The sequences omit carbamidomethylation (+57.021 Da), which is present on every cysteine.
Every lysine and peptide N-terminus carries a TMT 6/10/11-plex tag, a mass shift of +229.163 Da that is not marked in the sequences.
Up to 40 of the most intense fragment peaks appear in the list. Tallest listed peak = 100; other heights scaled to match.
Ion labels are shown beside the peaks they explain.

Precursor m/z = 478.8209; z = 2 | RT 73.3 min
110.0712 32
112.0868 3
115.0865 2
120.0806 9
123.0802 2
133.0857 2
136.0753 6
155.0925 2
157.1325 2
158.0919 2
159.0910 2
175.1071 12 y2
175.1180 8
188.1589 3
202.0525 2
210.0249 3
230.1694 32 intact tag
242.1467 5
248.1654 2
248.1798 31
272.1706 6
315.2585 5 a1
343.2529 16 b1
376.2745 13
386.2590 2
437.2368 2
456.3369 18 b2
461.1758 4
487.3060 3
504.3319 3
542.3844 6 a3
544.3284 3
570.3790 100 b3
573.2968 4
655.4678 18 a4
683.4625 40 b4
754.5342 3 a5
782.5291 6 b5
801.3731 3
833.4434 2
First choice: LLNLVVG [85%]; or something unlisted [15%]
Formula: C42[13C]4H82N9[15N]O11; Error: +0.4 ppm; Intensity explained: 61%; Backbone bonds with an ion: 5 of 6; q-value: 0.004; Precursor neutral mass: 955.627 Da

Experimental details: Proteins were subjected to digestion with trypsin.